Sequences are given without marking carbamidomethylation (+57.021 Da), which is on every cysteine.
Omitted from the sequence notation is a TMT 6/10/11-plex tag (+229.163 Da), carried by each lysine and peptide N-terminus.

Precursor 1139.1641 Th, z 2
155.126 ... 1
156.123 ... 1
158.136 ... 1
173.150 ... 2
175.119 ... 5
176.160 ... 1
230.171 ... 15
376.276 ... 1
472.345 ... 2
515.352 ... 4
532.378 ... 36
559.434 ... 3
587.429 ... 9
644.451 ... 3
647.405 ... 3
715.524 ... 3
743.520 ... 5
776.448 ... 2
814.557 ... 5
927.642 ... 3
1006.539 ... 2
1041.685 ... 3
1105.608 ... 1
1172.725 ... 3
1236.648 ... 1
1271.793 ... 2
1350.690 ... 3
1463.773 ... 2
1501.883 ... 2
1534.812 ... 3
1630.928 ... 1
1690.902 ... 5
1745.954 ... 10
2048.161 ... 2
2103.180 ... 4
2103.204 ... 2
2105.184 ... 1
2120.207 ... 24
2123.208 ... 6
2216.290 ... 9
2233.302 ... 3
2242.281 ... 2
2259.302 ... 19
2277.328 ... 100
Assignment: KGVAINMVTEEDKR - secure
Modifications: only the fixed ones; Chemical formula: C90[13C]12H176N23[15N]3O29S; Theoretical neutral mass: 2276.3131 Da; Backbone bonds with an ion: 12 of 13; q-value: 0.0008; Protein: Eukaryotic initiation factor 4A-I (EIF4A1, P60842); Position in protein: 369-382; Protein's organism: Homo sapiens
Fragment matches: [(2277.328, "parent"), (532.378, "y2"), (230.171, "whole tag"), (1745.954, "b12"), (587.429, "b1"), (1690.902, "y13"), (814.557, "b4"), (743.520, "b3"), (175.119, "y1"), (515.352, "y2-NH3"), (644.451, "b2"), (1534.812, "y11"), (715.524, "a3"), (647.405, "y3"), (559.434, "a1"), (1041.685, "b6"), (927.642, "b5"), (1350.690, "y9"), (1172.725, "b7"), (2103.204, "b13"), (1271.793, "b8"), (776.448, "y4"), (1006.539, "y6"), (1501.883, "b10"), (1463.773, "y10"), (1236.648, "y8"), (1630.928, "b11"), (1105.608, "y7")]

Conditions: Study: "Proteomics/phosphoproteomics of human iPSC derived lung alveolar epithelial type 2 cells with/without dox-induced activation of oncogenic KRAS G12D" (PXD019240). The analysed material came from Homo sapiens. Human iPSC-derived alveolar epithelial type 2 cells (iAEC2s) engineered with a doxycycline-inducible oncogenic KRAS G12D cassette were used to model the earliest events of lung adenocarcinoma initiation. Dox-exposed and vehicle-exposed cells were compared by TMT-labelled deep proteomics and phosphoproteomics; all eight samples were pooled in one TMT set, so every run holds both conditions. Sample details: strain: iPSC line with NKX2-1 GFP and SFTPC tdTomato reporters; material: iPSC-derived alveolar epithelial type 2 cells; genotype: doxycycline-inducible KRAS G12D in AAVS1; extract: whole proteome; tmt mix: doxycycline vs vehicle. Digest: trypsin. The instrument used was Q Exactive HF-X. Where isotope peaks gave a fragment's charge, it was converted to its singly charged m/z.